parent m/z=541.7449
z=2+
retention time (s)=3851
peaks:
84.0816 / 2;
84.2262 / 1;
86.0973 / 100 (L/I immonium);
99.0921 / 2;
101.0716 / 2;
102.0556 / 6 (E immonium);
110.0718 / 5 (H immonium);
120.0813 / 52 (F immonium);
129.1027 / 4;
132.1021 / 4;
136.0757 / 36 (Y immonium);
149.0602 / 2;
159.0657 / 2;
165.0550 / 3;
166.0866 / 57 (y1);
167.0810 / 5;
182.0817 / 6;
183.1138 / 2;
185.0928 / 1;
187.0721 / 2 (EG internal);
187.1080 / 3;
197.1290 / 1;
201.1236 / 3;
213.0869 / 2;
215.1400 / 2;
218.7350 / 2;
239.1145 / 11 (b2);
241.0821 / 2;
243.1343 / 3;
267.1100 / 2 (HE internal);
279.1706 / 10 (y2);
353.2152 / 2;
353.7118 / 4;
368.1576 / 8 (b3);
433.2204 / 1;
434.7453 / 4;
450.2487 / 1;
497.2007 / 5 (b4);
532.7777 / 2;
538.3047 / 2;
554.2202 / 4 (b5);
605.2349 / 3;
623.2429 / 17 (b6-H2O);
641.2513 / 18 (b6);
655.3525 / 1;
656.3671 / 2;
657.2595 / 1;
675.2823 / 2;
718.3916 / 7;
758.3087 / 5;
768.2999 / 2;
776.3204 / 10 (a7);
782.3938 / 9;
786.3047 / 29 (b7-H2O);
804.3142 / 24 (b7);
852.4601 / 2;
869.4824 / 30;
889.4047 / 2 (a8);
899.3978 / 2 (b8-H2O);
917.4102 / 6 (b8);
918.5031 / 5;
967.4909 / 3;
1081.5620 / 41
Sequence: THEEGSYLF
Confidence: very strong
Mods: none
Elemental formula: C49H67N11O17
Error: +3.3 ppm
Intensity explained: 69%
Bonds covered: 7 of 8
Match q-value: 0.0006
Organism: Homo sapiens
Neutral mass: 1081.475 Da

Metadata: Source species: Homo sapiens. Sample conditions: extract: MHC class I immunoprecipitated peptides. The spectra come from peptides that were not subjected to protease digestion. MS/MS acquired on orbitrap.